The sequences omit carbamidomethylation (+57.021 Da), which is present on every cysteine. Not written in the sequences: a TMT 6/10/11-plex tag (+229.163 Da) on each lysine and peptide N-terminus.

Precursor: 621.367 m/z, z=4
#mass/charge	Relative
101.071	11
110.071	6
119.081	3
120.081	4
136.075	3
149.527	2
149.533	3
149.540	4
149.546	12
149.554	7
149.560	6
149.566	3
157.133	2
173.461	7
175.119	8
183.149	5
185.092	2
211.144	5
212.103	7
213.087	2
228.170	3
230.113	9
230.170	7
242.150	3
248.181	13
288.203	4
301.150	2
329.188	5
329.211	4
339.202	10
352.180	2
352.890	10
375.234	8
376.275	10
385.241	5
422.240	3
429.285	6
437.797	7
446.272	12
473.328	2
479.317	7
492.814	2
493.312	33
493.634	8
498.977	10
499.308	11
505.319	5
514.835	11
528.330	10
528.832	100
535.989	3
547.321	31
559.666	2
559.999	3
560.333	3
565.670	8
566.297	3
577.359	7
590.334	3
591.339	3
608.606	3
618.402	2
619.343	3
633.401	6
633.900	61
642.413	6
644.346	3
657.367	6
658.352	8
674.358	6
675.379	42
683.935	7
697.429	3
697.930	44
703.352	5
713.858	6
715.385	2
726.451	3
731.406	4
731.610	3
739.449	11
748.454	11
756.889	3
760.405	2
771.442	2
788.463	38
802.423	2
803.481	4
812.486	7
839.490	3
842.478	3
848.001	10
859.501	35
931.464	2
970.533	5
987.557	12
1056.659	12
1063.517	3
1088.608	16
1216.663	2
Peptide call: KVGNQAPLQTQALQTASLR
Probability correct: 99%
Alternatives: -
Modified residues: only the fixed ones
Elemental formula: C102[13C]8H190N30[15N]2O32
Calculated monoisotopic mass: 2481.4433 Da
Intensity explained: 67%
Backbone bonds with an ion: 15 of 18
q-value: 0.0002
From protein: Actin-like protein 7A (ACTL7A, Q9Y615)
Position in protein: 16-34
Observed mass: 2481.439 Da
Residues the ladder does not order: K1-N4
Labelled peaks:
| m/z | ion |
|---|---|
| 101.071 | imm(Q) |
| 175.119 | y(1) |
| 183.149 | PL-CO internal |
| 211.144 | PL internal |
| 212.103 | QT-H2O internal |
| 230.113 | QT internal |
| 230.170 | intact tag |
| 242.150 | LQ internal |
| 288.203 | y(2) |
| 301.150 | TQA internal |
| 329.188 | y(6)-H2O^2+ |
| 339.202 | PLQ internal |
| 375.234 | y(3) |
| 429.285 | b(4)^2+ |
| 446.272 | y(4) |
| 493.312 | b(5)^2+ |
| 528.832 | b(6)^2+ |
| 547.321 | y(5) |
| 577.359 | b(7)^2+ |
| 633.900 | b(8)^2+ |
| 657.367 | y(6)-H2O |
| 658.352 | y(6)-NH3 |
| 675.379 | y(6) |
| 697.930 | b(9)^2+ |
| 739.449 | b(10)-H2O^2+ |
| 748.454 | b(10)^2+ |
| 771.442 | y(7)-NH3 |
| 788.463 | y(7) |
| 803.481 | b(11)-H2O^2+ |
| 812.486 | b(11)^2+ |
| 839.490 | b(12)-NH3^2+ |
| 842.478 | y(8)-NH3 |
| 848.001 | b(12)^2+ |
| 859.501 | y(8) |
| 970.533 | y(9)-NH3 |
| 987.557 | y(9) |
| 1056.659 | b(6) |
| 1088.608 | y(10) |
| 1216.663 | y(11) |

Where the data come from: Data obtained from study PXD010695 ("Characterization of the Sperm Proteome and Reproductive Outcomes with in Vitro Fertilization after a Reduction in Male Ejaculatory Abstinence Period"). This one is from Homo sapiens. The sample: material: sperm from semen; clinical group: normal. Proteins were cut into peptides with trypsin. Tandem mass spectra were obtained on Orbitrap Fusion by means of HCD fragmentation.